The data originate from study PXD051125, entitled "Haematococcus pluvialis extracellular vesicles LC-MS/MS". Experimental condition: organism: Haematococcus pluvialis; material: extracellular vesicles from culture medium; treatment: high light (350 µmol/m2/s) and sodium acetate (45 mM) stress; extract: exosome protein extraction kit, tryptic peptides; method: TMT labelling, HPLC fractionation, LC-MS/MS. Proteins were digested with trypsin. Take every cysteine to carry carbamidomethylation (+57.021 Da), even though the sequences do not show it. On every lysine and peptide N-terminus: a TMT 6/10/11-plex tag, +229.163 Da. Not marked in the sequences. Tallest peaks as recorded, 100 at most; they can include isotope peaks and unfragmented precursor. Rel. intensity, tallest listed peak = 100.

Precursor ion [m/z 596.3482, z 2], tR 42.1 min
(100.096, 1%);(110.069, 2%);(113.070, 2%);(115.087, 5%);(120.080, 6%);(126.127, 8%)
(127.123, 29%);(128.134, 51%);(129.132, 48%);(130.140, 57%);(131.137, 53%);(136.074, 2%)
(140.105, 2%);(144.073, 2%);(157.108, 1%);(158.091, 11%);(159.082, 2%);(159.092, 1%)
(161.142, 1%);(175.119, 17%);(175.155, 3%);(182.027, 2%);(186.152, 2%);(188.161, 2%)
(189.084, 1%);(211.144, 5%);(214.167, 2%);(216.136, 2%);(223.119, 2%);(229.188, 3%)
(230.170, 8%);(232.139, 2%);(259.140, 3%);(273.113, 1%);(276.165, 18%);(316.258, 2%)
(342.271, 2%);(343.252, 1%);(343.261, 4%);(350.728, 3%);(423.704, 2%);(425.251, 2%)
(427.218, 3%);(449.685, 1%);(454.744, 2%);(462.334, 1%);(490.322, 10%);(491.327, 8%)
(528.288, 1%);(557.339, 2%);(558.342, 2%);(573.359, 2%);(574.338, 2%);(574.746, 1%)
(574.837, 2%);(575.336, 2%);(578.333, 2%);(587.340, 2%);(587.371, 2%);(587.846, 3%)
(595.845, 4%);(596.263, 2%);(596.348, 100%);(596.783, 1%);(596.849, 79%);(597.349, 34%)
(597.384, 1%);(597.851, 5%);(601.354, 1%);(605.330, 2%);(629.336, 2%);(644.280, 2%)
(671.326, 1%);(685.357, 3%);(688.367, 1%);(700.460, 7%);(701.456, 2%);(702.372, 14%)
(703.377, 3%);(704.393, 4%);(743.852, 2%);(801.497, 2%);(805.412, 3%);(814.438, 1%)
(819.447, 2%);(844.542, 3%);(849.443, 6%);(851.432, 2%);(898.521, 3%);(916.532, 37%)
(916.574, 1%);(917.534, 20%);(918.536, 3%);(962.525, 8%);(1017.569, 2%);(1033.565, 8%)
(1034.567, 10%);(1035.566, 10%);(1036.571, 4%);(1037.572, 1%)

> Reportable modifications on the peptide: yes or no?
Nope.

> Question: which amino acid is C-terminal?
R (arginine).

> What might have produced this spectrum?
LFPLTDTR
Est. probability: 0.99

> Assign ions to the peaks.
175.119 = y_1, 276.165 = y_2, 605.330 = y_5, 702.372 = y_6, 849.443 = y_7, 343.252 = b_1, 490.322 = b_2, 587.371 = b_3, 700.460 = b_4, 801.497 = b_5, 916.532 = b_6, 1017.569 = b_7, 157.108 = y_1-H2O, 158.091 = y_1-NH3, 259.140 = y_2-NH3, 685.357 = y_6-NH3, 898.521 = b_6-H2O, 462.334 = a_2, 587.340 = precursor-H2O²⁺, 587.846 = precursor-NH3²⁺, 596.348 = precursor²⁺, 211.144 = int. PL, 427.218 = int. PLTD, 120.080 = imm. F, 230.170 = cleaved tag, 126.127 = reporter ion, 127.123 = reporter ion, 128.134 = reporter ion, 129.132 = reporter ion, 130.140 = reporter ion, 131.137 = reporter ion, 596.849 = precursor²⁺ M+1, 597.349 = precursor²⁺ M+2, 597.851 = precursor²⁺ M+3, 703.377 = y_6 M+1, 917.534 = b_6 M+1, 918.536 = b_6 M+2

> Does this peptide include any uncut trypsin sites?
No.

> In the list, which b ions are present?
b1, b2, b3, b4, b5, b6 and b7.

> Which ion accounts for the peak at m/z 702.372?
For m/z 702.372, the assignment is y_6: the last 6 residues (PLTDTR), charge 1+.

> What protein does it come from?
glucose-1-phosphate adenylyltransferase (HaLaN_18631, A0A699ZF61, Haematococcus lacustris), residues 98 to 105.